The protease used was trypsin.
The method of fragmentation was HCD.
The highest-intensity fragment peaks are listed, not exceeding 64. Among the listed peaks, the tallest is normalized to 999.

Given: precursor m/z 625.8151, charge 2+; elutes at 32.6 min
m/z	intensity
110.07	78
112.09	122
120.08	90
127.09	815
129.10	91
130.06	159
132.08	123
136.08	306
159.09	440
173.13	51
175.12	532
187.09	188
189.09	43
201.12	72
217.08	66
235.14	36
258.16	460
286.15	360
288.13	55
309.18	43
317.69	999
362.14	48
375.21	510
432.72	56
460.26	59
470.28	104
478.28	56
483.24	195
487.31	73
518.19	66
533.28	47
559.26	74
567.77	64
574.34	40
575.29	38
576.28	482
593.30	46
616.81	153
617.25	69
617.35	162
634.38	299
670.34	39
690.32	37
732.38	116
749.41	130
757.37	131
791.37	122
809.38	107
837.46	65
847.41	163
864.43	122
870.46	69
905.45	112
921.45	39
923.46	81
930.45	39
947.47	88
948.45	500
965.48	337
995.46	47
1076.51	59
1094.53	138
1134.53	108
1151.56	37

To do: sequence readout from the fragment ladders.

The precursor is at m/z 625.8151, its charge is 2+, and its neutral mass is 1249.616 Da.

y series from the C-terminal end, starting value H2O + H+ (19.018):
y1 175.12: +156.10 = R
y? 487.31: +312.19 = tentatively R + R
y? 634.38: +147.07 = F
y? 749.41: +115.03 = D
y? 864.43: +115.02 = D
y? 965.48: +101.05 = T
y? 1151.56: +186.08 = W
Between the last y ion and the whole peptide (MH+): 99.06 = V

The b series is read from the N-terminus and starts from a proton (1.007):
b2 286.15: +285.14 = a gap, perhaps E + R, or V + W
b? 617.25: +331.10 = an unread stretch
b? 1076.51: +459.26 = an unread stretch
Beyond the last b ion, up to the whole peptide (MH+, less water): 156.10 = R

Together the steps give VWTDDF[312.19 Da]R, with each open stretch written as its mass.

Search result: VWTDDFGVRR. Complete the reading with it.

Gap 312.19 -> GVR (312.191)
Whole peptide: calculated 1249.620 Da, measured 1249.616.

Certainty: very high
Fragment matches:
317.69 → y5(2+)
175.12 → y1
375.21 → y6(2+)
948.45 → y8-17
576.28 → y9(2+)
258.16 → a2
159.09 → imm(W)
286.15 → b2
965.48 → y8
634.38 → y5
483.24 → y8(2+)
847.41 → y7-17
617.35 → y5-17
616.81 → p-18(2+)
749.41 → y6
112.09 → imm(R-17)
864.43 → y7
732.38 → y6-17
1134.53 → y9-17
470.28 → y4-17
120.08 → imm(F)
947.47 → y8-18
487.31 → y4
617.25 → b5
518.19 → WTDD internal
217.08 → TD internal
567.77 → y9-17(2+)
460.26 → FGVR internal
1076.51 → b9
432.72 → y7(2+)
288.13 → WT internal
309.18 → y5-17(2+)
189.09 → TD-28 internal
1151.56 → y9